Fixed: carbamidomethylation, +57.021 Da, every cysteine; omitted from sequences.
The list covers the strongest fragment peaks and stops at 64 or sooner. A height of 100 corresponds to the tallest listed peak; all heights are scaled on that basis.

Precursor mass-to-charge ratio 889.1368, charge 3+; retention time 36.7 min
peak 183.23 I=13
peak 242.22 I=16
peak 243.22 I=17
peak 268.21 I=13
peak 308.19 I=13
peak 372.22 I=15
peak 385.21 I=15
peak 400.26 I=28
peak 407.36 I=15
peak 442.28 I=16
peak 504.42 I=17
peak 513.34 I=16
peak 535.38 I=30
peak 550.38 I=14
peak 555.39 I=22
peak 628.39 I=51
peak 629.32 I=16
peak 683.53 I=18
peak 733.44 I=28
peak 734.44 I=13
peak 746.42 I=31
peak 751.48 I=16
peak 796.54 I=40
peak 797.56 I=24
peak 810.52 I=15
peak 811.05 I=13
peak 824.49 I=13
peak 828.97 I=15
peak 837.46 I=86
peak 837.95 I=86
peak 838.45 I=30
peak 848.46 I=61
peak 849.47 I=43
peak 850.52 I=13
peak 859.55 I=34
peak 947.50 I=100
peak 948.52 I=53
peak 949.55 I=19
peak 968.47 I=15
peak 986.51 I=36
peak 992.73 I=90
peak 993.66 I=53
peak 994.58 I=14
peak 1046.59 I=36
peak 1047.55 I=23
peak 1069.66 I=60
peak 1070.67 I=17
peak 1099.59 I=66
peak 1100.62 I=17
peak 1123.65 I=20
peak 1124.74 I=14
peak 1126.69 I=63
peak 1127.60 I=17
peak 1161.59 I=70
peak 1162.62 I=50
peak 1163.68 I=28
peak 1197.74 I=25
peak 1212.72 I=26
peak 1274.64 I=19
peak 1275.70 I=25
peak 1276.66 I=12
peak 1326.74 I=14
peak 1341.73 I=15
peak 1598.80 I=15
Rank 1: LKPSTVGIPVPGMNLDVVDNDGNSVK (prob. 0.99)
Elemental formula: C115H193N31O39S
Matched intensity: 47%
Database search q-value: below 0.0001
Precursor neutral mass: 2664.389 Da
Stretches of unproven order: L1-K2, P3-G7, P9-V10, P11-N14, N20-D21, G22-K26
What each peak is: 947.50 = y9 | 992.73 = b10 | 837.46 = y16²⁺ | 1161.59 = y11 | 848.46 = y8 | 993.66 = b10+i | 948.52 = y9+i | 1162.62 = y11+i | 849.47 = y8+i | 796.54 = b8 | 1046.59 = y10 | 733.44 = y7 | 1212.72 = y24²⁺ | 797.56 = b8+i | 1047.55 = y10+i | 1274.64 = y12 | 683.53 = b7 | 504.42 = y5 | 242.22 = b2 | 751.48 = y14-H2O²⁺ | 810.52 = b16²⁺ | 734.44 = y7+i

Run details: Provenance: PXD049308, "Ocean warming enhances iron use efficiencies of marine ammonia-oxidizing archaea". The biological source of the sample is Nitrosopumilus maritimus SCM1. Recorded for this sample: strain: SCM1; material: whole cells; medium: trace metal clean medium with 1 mM ammonia. Digestion enzyme: trypsin. The instrument in this experiment was Orbitrap Fusion. MS2 resolution: low (0.5 m/z tolerance).